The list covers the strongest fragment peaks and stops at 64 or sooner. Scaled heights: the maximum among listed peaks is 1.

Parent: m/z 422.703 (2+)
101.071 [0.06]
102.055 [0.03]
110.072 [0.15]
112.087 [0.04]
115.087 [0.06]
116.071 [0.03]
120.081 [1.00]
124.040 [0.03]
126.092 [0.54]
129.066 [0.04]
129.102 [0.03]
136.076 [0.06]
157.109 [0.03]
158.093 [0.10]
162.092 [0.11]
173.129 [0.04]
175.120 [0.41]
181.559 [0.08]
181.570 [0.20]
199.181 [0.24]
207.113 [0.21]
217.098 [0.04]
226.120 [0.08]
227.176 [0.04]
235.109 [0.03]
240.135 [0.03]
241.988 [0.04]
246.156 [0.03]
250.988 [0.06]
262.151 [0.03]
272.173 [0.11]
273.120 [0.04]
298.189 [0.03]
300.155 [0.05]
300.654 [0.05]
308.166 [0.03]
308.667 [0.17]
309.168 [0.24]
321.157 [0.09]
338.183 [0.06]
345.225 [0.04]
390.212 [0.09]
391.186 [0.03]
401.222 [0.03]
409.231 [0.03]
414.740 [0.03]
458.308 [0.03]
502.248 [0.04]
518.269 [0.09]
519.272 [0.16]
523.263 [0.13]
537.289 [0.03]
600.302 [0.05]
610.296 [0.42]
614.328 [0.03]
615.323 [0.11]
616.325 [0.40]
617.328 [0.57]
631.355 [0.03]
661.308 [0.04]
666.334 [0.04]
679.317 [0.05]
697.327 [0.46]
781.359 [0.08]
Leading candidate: FSSGQYR [secure]
Modifications: none | Formula: C37H53N11O12 | Calculated monoisotopic mass: 843.3875 Da | Intensity explained: 42% | Cleavages seen: 5 of 6 | Taxon: Saccharomyces cerevisiae | Measured neutral mass: 843.391 Da
Peak identities: y(1) at 175.120 | y(2) at 338.183 | y(4) at 523.263 | y(5) at 610.296 | y(6) at 697.327 | b(2) at 235.109 | y(1)-18 at 157.109 | y(1)-17 at 158.093 | y(2)-17 at 321.157 | y(6)-18 at 679.317 | b(2)-18 at 217.098 | a(2) at 207.113 | int. SGQ at 273.120 | Q immonium at 101.071 | R-17 immonium at 112.087 | F immonium at 120.081 | Y immonium at 136.076

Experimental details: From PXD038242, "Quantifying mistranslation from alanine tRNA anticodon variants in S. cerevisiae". Organism(s): Saccharomyces cerevisiae. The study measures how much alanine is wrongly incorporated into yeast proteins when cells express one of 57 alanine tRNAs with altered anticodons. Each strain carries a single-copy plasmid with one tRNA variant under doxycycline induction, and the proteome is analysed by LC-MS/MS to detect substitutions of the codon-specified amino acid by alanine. Recorded for this sample: material: cells; medium: medium lacking leucine and uracil. Proteolysis was carried out with trypsin. Spectra were acquired by HCD fragmentation; the instrument was Orbitrap Eclipse.